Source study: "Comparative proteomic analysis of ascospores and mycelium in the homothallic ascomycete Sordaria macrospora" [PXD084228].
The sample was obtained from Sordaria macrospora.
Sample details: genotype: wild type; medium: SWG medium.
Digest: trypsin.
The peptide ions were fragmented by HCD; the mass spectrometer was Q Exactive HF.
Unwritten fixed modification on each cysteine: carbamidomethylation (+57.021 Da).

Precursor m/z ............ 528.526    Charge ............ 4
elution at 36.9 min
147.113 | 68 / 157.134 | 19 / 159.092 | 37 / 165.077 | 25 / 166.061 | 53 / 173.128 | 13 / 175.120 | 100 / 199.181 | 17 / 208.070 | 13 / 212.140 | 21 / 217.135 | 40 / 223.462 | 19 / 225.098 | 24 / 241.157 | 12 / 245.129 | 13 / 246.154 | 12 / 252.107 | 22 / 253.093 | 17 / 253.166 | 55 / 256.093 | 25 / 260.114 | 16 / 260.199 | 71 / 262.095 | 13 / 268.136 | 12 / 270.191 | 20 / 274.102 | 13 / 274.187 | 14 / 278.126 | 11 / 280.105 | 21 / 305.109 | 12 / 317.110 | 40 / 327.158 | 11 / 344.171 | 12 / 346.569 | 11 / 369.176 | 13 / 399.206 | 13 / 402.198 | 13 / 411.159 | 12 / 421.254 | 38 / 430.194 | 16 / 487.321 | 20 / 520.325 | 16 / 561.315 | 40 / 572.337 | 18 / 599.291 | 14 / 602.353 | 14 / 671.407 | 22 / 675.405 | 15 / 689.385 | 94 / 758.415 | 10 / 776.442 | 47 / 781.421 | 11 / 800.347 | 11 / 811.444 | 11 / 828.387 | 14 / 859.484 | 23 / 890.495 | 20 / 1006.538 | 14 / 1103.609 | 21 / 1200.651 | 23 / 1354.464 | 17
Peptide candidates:
1) IASHDDGSKPPFGISDNILK (confidence 90%)
Mods: none
Elemental formula: C93H147N25O31
Share of listed intensity explained: 31%
Cleavages seen: 9 of 19
Protein: Sulfhydryl oxidase (SMACR_08649, A0A8S8ZJK4)
Residues: 47-66
Taxon: Sordaria macrospora
Order not fixed by the main ion series: I1-K9, G13-I14, N17-I18
Fragment matches: y1 147.113; a2 157.134; y2 260.199; int(SDN) 317.110; b11^3 369.176; int(ASHD) 411.159; int(ISDN) 430.194; y4 487.321; y5 602.353; y6 689.385; y8 859.484; y9 1006.538; y10 1103.609; y11 1200.651